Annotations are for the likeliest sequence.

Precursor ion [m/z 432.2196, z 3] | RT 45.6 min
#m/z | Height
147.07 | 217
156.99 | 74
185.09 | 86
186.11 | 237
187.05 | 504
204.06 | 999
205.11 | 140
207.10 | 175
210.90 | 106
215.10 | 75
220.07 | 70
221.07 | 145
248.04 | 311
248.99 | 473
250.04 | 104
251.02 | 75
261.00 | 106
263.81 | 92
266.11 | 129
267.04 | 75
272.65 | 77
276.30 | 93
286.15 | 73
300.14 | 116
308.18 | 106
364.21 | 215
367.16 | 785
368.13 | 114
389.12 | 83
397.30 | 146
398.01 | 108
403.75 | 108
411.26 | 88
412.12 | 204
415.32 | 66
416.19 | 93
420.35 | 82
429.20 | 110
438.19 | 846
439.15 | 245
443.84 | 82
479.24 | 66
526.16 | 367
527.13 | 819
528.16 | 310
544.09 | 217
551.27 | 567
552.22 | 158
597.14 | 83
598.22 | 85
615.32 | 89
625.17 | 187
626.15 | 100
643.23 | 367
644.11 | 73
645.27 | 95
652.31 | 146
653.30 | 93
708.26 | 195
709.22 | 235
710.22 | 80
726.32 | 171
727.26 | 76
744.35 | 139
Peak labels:
| m/z | ion |
|---|---|
| 204.06 | y(2) |
| 438.19 | y(4) |
| 527.13 | b(4)-NH3 |
| 367.16 | y(3) |
| 551.27 | y(5) |
| 187.05 | y(2)-NH3 |
| 526.16 | b(4)-H2O |
| 643.23 | b(5) |
| 248.04 | b(2)-H2O |
| 528.16 | b(4)-NH3 isotope |
| 439.15 | y(4) isotope |
| 186.11 | y(2)-H2O |
| 147.07 | y(1) |
| 544.09 | b(4) |
| 412.12 | b(3)-NH3 |
| 726.32 | b(6)-H2O |
| 552.22 | y(5) isotope |
| 652.31 | y(6) |
| 744.35 | b(6) |
| 266.11 | b(2) |
| 368.13 | y(3) isotope |
| 429.20 | b(3) or b(7)++ |
| 276.30 | y(5)++ |
| 272.65 | b(4)++ |
| 215.10 | b(3)++ |
| 644.11 | b(5) isotope |
| 220.07 | y(4)++ |
Putative IDs:
#1 QHYDVTLAYGK: 99%
Chemical formula: C59H87N15O18
Monoisotopic mass: 1293.6354 Da
Matched intensity: 65%
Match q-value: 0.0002
Species: Filifactor alocis
Precursor neutral mass: 1293.637 Da

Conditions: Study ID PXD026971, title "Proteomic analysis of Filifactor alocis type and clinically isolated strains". The sample under study is from Filifactor alocis. The sample: material: cells; medium: fastidious anaerobe agar; time: 3 days; extract: tryptic digest (PreOmics iST). Peptides were generated by digestion with trypsin. Data were collected with HCD fragmentation on Orbitrap Fusion. Fragments were measured at unit resolution, so match them within 0.5 m/z.